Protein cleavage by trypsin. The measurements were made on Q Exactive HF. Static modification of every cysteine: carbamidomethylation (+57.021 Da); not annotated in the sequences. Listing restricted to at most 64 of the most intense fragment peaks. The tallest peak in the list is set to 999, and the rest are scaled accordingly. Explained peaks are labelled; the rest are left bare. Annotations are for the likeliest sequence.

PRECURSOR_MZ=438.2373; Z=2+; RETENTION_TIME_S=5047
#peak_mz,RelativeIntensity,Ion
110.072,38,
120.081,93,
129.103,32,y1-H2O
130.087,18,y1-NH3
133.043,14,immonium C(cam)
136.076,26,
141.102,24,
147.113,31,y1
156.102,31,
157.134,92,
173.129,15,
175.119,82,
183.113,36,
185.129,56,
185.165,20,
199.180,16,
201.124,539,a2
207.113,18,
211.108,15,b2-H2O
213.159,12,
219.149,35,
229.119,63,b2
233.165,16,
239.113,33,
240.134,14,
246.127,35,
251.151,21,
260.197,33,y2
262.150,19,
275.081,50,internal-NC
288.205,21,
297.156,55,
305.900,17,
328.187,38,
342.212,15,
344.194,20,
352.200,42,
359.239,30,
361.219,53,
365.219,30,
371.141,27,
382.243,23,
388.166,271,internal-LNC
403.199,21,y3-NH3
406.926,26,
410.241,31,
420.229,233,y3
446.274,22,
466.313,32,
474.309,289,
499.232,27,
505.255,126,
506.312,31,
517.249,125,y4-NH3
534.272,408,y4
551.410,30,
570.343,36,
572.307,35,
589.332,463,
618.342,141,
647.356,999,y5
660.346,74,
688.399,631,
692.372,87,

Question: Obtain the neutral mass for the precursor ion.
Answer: 874.460 Da, where the mass equals 2 times (m/z − 1.00728).

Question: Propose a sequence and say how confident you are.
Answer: DILNCLK (prob. 95%)

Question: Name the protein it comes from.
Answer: Uncharacterized protein (TGVEG_268835, V4ZS66, Toxoplasma gondii), residues 306 to 312; number of other genes with the same peptide: 2.

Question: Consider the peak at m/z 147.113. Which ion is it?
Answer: The signal at m/z 147.113 corresponds to y1, namely the last residue (K), charge 1+.

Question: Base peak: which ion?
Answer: That's y5 at m/z 647.356, in other words the last 5 residues (LNCLK), charge 1+.